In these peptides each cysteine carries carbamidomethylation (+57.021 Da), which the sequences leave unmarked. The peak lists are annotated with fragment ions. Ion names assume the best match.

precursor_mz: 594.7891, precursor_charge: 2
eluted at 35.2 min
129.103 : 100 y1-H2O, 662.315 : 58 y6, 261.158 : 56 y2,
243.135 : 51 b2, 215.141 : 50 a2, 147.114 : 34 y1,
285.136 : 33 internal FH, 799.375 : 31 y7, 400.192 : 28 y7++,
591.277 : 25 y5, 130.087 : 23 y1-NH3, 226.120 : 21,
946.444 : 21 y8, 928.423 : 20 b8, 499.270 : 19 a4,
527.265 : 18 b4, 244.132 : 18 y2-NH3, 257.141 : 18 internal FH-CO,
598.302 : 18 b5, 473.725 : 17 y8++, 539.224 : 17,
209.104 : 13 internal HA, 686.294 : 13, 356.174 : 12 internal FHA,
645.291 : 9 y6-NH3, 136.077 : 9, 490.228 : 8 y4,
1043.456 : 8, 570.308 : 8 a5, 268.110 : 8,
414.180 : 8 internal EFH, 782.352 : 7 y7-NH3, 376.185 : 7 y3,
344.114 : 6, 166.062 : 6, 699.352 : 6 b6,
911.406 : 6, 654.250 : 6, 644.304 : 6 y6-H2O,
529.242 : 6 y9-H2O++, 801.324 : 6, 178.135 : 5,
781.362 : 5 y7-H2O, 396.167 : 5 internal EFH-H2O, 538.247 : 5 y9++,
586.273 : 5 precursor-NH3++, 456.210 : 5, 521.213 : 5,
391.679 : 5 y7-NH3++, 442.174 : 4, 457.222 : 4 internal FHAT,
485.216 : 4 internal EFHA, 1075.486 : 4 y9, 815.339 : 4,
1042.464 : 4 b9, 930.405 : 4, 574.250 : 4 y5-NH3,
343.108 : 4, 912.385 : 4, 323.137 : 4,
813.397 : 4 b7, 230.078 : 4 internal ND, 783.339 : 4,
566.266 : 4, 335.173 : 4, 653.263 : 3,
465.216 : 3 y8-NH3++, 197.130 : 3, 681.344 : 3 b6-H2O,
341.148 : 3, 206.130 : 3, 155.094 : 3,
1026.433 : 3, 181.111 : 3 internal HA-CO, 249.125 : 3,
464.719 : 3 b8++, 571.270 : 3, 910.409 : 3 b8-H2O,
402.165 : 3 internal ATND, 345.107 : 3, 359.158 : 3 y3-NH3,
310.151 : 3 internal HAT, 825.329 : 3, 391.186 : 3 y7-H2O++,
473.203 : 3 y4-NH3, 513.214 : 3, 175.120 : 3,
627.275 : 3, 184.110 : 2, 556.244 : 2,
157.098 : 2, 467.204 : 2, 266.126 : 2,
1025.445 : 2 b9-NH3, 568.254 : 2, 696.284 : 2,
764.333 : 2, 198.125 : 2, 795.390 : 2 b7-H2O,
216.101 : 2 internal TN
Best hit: LEFHATNDNK (secure)
Theoretical neutral mass: 1187.5571 Da
Error: +5.5 ppm
Neutral mass: 1187.564 Da
Order taken from the database: none

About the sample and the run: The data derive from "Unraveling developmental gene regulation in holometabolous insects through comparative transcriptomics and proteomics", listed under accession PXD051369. Species sampled: Bombyx mori. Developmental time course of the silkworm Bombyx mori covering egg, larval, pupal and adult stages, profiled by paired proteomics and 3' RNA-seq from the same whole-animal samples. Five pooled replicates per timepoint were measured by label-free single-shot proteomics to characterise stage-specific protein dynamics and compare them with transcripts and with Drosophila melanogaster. Protein digestion was performed with trypsin. Instrument = Orbitrap Exploris 480; fragmentation = HCD.